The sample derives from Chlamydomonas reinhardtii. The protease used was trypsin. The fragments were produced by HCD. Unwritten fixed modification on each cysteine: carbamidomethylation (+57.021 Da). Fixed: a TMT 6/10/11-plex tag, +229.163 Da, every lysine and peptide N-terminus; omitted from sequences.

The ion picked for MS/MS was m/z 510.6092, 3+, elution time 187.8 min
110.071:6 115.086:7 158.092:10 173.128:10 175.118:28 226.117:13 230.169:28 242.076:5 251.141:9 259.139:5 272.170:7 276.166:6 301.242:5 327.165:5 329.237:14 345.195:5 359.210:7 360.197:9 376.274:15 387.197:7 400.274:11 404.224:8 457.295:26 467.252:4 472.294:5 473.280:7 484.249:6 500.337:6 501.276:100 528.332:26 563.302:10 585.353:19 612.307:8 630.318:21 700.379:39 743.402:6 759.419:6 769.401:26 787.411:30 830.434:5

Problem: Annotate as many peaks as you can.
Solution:
m/z 175.118: y1 +R
m/z 276.166: y2 +T
m/z 404.224: y3 +Q
m/z 501.276: y4 +P
m/z 251.141: y4²⁺
m/z 630.318: y5 +E
m/z 743.402: y6 +L
m/z 830.434: y7 +S
m/z 329.237: b1 +V
m/z 400.274: b2 +A
m/z 457.295: b3 +G
m/z 528.332: b4 +A
m/z 585.353: b5 +G
m/z 700.379: b6 +D
m/z 787.411: b7 +S
m/z 158.092: y1-NH3
m/z 259.139: y2-NH3
m/z 387.197: y3-NH3
m/z 484.249: y4-NH3
m/z 612.307: y5-H2O
m/z 769.401: b7-H2O
m/z 301.242: a1
m/z 500.337: a4
m/z 759.419: a7
m/z 226.117: int. PQ
m/z 327.165: int. PQT
m/z 230.169: tag ion

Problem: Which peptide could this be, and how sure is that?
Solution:
* VAGAGDSLEPQTR: very strong, 99%

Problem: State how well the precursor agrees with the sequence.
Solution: Calculation gives m/z 510.6089, hence an error of +0.6 ppm.

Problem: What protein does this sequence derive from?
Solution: TOG domain-containing protein (CHLRE_14g633750v5, A0A2K3CZ10), residues 277 to 289.

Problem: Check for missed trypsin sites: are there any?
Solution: Count: 0.